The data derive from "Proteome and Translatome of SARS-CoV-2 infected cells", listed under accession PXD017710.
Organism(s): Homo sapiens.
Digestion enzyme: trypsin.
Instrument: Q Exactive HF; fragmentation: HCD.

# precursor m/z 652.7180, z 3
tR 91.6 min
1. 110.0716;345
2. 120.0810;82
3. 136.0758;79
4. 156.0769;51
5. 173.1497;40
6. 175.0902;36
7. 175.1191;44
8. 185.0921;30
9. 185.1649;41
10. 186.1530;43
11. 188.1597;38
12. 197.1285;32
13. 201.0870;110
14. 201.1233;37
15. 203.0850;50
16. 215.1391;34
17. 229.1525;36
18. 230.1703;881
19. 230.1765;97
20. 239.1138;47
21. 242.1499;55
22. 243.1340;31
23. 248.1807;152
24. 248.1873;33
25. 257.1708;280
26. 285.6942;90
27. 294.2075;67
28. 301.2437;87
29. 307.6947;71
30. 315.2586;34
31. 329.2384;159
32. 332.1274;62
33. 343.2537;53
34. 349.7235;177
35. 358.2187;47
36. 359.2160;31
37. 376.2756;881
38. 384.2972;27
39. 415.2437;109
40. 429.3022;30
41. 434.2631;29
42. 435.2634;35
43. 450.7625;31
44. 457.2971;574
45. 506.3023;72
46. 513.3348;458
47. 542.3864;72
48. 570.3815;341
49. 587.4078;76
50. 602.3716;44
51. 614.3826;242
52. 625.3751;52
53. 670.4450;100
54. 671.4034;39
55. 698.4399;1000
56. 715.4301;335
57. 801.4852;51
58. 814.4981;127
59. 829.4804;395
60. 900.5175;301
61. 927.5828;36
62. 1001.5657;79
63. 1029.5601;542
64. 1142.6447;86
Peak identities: y1 +K(+229.16) at 376.2756 | y2 +H at 513.3348 | y2^2 at 257.1708 | y3 +T at 614.3826 | y3^2 at 307.6947 | y4 +T at 715.4301 | y4^2 at 358.2187 | y5 +V at 814.4981 | y6 +L at 927.5828 | b1 +(+229.16)-V at 329.2384 | b2 +Q at 457.2971 | b3 +L at 570.3815 | b4 +Q at 698.4399 | b5 +M at 829.4804 | b6 +A at 900.5175 | b7 +E at 1029.5601 | b8 +L at 1142.6447 | a1 at 301.2437 | a2 at 429.3022 | a3 at 542.3864 | a4 at 670.4450 | a5 at 801.4852 | a7 at 1001.5657 | internal MA-CO at 175.0902 | internal AE at 201.0870 | internal VT at 201.1233 | internal MA at 203.0850 | internal EL-CO at 215.1391 | internal TH at 239.1138 | internal QL at 242.1499 | internal EL at 243.1340 | internal MAE at 332.1274 | imm(H) at 110.0716 | tag ion at 230.1703
Best candidate: (+229.16)-VQLQMAELVTTHK(+229.16) 0.99
Mods: a TMT 6/10/11-plex tag on the N-terminus and a TMT 6/10/11-plex tag on K13
Molecular formula: C81[13C]8H152N20[15N]2O24S
Intensity explained: 82%
Backbone bonds with an ion: 12 of 12
Protein: Rab GTPase-binding effector protein 2 (RABEP2, Q9H5N1)
Organism: Homo sapiens
Neutral mass: 1955.132 Da